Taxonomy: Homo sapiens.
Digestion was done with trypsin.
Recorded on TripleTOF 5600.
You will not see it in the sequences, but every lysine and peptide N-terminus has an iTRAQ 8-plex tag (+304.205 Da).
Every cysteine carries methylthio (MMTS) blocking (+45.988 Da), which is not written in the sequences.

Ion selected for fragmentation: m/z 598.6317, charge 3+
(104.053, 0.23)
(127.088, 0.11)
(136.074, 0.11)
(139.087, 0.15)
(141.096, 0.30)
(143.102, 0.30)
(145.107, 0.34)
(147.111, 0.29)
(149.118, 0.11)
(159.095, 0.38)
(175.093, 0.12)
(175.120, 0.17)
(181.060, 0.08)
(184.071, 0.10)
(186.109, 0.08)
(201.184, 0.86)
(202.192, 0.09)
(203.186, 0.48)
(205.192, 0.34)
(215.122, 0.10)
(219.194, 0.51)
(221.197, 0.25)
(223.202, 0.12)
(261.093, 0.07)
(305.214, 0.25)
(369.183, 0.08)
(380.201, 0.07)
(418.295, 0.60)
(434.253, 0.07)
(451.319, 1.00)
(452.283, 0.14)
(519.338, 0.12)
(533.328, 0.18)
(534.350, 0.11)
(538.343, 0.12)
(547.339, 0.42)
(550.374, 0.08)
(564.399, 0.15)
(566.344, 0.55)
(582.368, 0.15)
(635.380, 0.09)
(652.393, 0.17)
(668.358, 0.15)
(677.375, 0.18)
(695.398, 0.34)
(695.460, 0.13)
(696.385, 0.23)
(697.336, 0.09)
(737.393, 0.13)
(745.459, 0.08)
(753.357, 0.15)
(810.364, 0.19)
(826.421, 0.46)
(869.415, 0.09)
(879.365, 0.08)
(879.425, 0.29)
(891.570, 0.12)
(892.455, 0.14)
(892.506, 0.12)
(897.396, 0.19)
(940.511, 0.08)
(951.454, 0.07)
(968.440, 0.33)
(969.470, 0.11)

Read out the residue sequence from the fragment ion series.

Precursor: m/z 598.6317; charge: 3+; neutral mass: 1792.873 Da.

The y series goes from the C-terminus, and its starting value is water plus a proton (19.018):
y1 451.319: +432.301 = K(+304.21)
y2 566.344: +115.025 = D
y3 695.398: +129.054 = E
y4 826.421: +131.023 = M
From: last y ion; to: whole peptide (MH+); difference: 967.46 = a stretch of undetermined residues

The b ladder begins at 1.007 (a proton) and is read from the N-terminus:
b1 418.295: +417.288 = L/I with the terminal +304.21
b2 547.339: +129.044 = E
b4 753.357: +206.018 = a mass that would fit C(+45.99) + G
b5 810.364: +57.007 = G
b6 897.396: +87.032 = S
b7 968.440: +71.044 = A

That gives LE<206.018>GSAMEDK; these steps do not settle the rest. L stands for leucine or isoleucine, which have the same mass.

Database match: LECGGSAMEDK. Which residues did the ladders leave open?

C(mmts)G accounts for the 206.018 gap (calc. 206.018).
Total: 1792.862 Da calculated, 1792.873 Da from the precursor.

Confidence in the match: 0.90
Peak annotations: {"y1": 451.319, "b1": 418.295, "y2": 566.344, "y4": 826.421, "b2": 547.339, "y3": 695.398, "b7": 968.440, "intact tag": 305.214, "imm(M)": 104.053, "b6": 897.396, "b5": 810.364, "y3-H2O": 677.375, "b4": 753.357, "a2": 519.338, "a6": 869.415}